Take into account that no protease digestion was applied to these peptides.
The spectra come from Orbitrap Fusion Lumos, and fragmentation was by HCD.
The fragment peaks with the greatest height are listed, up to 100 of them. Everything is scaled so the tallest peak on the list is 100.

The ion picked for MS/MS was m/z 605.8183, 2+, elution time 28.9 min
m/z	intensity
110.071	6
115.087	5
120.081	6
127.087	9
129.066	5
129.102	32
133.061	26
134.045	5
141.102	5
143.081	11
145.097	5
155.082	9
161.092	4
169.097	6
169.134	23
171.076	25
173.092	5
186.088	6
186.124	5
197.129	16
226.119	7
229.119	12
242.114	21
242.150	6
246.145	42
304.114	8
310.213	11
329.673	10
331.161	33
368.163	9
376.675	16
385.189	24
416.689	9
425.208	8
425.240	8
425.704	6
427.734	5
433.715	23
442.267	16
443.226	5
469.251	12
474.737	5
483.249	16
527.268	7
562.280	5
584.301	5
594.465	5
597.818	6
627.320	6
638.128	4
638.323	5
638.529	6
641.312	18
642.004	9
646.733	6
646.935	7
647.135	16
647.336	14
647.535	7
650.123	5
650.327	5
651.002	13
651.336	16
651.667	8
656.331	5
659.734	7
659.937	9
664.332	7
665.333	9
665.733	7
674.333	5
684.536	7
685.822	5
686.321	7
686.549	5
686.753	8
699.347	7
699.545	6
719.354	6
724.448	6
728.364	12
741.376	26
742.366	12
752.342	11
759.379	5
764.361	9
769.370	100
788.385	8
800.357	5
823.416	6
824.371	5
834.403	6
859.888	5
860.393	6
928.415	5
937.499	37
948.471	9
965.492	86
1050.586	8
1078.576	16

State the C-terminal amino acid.
Asparagine, i.e. N.

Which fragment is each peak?
- 133.061: y1
- 186.088: b2
- 229.119: y2-NH3
- 246.145: y2
- 310.213: int. PVL
- 376.675: b7-NH3 2+
- 385.189: b7 2+
- 425.240: y4-NH3
- 433.715: b8 2+
- 442.267: y4
- 474.737: b9-NH3 2+
- 483.249: b9 2+
- 527.268: b5
- 641.312: b6
- 741.376: a7
- 752.342: b7-NH3
- 769.370: b7
- 937.499: a9
- 948.471: b9-NH3
- 965.492: b9
- 1050.586: a10
- 1078.576: b10

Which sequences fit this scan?
1. ANRGQNQPVLN, 0.99

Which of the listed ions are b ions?
b2, b5, b6, b7, b8, b9 and b10.

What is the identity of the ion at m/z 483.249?
The peak at m/z 483.249 is the ion b9 2+, which here means the first 9 residues (ANRGQNQPV), charge 2+.

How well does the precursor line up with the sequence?
That is an error of +0.5 ppm, since the calculated m/z is 605.8180.